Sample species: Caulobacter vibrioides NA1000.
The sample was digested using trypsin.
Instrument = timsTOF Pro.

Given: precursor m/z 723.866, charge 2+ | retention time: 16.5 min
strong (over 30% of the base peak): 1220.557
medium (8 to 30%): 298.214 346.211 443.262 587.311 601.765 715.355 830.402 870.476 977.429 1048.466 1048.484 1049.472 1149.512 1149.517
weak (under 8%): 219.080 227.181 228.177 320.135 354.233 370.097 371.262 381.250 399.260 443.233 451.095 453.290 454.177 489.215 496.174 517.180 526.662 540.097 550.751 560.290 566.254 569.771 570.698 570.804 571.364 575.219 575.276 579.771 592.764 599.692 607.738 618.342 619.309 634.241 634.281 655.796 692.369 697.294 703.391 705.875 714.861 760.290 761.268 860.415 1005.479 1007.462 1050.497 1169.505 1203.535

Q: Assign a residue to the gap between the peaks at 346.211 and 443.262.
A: The gap equals 97.051 and corresponds to proline (P), which has a residue mass of 97.053.

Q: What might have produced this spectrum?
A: LIATAM(ox)NEGSPQAK (confidence 0.99)

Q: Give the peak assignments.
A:
219.080 → internal AM(ox)
298.214 → b3
346.211 → y3
371.262 → a4
381.250 → b4-H2O
399.260 → b4
443.262 → y4
489.215 → y9²⁺
566.254 → y11-H2O²⁺
587.311 → y6
601.765 → y12-H2O²⁺
714.861 → precursor-H2O²⁺
715.355 → precursor-NH3²⁺
830.402 → y8
860.415 → b8
977.429 → y9
1048.466 → y10
1049.472 → y10 M+1
1149.517 → y11
1203.535 → y12-NH3
1220.557 → y12

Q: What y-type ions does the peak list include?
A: y3, y4, y6, y8, y9, y10, y11 and y12.